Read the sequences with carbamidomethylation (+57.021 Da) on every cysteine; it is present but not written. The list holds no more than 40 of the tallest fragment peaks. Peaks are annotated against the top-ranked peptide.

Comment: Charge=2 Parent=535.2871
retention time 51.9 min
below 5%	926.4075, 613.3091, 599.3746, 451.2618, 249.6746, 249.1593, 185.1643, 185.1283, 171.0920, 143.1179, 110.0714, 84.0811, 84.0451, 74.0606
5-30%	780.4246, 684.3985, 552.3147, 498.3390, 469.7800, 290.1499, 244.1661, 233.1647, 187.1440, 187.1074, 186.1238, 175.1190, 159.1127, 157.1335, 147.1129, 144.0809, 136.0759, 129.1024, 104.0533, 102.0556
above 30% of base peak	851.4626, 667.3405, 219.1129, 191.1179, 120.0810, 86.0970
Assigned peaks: y1 at 175.1190; y3 at 451.2618; y4 at 552.3147; y5 at 667.3405; y6 at 780.4246; y7 at 851.4626; b2 at 219.1129; b3 at 290.1499; a2 at 191.1179; int(AL-CO) at 157.1335; int(AL) at 185.1283; T immonium at 74.0606; L/I immonium at 86.0970; F immonium at 120.0810; Y immonium at 136.0759
Candidates:
1) AFALDTYLR, probability 99%
Monoisotopic mass: 1068.5604 Da; Precursor mass error: -0.7 ppm; Intensity explained: 75%; Backbone bonds with an ion: 6 of 8; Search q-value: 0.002; Protein: Serine protease snake-like (PSYICH_LOCUS2599, A0A9P0CD42); Residues whose order the peaks leave open: A1-F2, Y7-L8

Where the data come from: The sample derives from Psylliodes chrysocephalus. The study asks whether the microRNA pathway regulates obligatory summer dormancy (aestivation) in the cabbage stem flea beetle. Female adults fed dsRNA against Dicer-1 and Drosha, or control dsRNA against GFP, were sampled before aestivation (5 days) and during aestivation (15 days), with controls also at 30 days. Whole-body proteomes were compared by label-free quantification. Sample conditions: material: whole body, adult females (pool of 4). Enzyme used for proteolysis: trypsin. Acquired on Q Exactive with HCD.